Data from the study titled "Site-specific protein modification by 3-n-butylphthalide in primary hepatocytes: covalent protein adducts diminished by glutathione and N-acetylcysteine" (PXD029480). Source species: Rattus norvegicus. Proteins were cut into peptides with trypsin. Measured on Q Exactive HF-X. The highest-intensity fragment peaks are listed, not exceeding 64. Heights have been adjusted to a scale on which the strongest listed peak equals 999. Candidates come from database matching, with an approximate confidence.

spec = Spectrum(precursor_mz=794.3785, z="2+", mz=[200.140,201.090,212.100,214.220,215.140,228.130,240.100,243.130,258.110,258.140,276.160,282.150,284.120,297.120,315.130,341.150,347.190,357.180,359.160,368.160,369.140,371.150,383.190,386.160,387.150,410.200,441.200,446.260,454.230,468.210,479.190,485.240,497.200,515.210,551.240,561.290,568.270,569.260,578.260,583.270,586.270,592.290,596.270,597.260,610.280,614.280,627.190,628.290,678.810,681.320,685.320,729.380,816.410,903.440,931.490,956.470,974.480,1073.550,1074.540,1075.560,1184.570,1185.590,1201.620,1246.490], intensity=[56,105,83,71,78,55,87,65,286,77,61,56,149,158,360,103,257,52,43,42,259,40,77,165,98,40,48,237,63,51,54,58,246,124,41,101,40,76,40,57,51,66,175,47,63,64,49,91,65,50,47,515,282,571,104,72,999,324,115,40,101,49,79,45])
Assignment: EAGEQVASSPADVAEK
Posterior probability: 99%
Close rivals: n/a
Chemical formula: C65H106N18O28
Monoisotopic mass: 1586.7424 Da
Error: +0.0 ppm
Explained intensity: 73%
Backbone bonds with an ion: 12 of 15
From protein: 3-hydroxyisobutyrate dehydrogenase, mitochondrial (Hibadh, P29266)
Position in protein: 79-94
Taxon: Rattus norvegicus
Neutral mass: 1586.742 Da
Stretches of unproven order: E1-A2, P10-A11, E15-K16
Identified fragments: {"201.090": "b2", "240.100": "b3-H2O", "258.110": "b3", "258.140": "y2-H2O", "276.160": "y2", "297.120": "GEQ-H2O internal", "315.130": "GEQ internal", "347.190": "y3", "357.180": "EQV internal", "359.160": "a4", "369.140": "b4-H2O", "387.150": "b4", "446.260": "y4", "454.230": "PADVA internal", "497.200": "b5-H2O", "515.210": "b5", "561.290": "y5", "583.270": "PADVAE internal", "592.290": "y12-H2O^2", "596.270": "b6-H2O", "597.260": "b6-NH3", "614.280": "b6", "685.320": "b7", "729.380": "y7", "816.410": "y8", "903.440": "y9", "956.470": "y10-H2O", "974.480": "y10", "1073.550": "y11", "1184.570": "y12-NH3", "1201.620": "y12"}